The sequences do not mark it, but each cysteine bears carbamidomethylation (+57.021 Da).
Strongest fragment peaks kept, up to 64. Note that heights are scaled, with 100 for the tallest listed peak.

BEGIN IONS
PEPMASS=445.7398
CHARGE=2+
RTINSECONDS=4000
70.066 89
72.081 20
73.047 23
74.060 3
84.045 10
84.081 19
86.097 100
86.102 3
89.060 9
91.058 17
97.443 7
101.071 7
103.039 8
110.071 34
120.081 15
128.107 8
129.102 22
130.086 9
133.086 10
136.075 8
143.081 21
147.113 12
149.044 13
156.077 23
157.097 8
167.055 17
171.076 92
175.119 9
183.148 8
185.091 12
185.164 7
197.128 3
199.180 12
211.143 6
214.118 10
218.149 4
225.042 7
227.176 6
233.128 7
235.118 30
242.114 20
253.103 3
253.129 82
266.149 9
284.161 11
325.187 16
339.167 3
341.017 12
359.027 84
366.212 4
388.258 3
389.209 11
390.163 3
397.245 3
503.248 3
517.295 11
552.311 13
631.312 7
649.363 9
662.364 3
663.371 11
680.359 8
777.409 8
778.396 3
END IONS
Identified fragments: imm. P at 70.066; imm. V at 72.081; imm. L/I at 86.097; imm. H at 110.071; a2 at 143.081; y1 at 156.077; internal-PS-CO at 157.097; b2 at 171.076; internal-LP-CO at 183.148; internal-PS at 185.091; internal-LP at 211.143; a3 at 214.118; y2-H2O at 235.118; b3 at 242.114; y2 at 253.129; internal-PSV-H2O at 266.149; internal-PSV at 284.161; y6++ at 325.187; b4 at 339.167; y3 at 366.212; y8++ at 389.209; internal-PSVL at 397.245; y5 at 552.311; y6 at 649.363
Best match: [Delta:H(2)C(2)]-SGAPSVLPH, probability 0.80

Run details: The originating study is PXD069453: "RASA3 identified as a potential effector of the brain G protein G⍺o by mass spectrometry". This one is from Mus musculus. Sample conditions: material: whole brain lysate immunoprecipitate; treatment: anti-Gαo IP, GTPγS; dose: 100 µM nucleotide; extract: gel plug in-gel tryptic digest. Proteolytic enzyme: trypsin. The measurements used Q Exactive Plus as the mass spectrometer and HCD for fragmentation.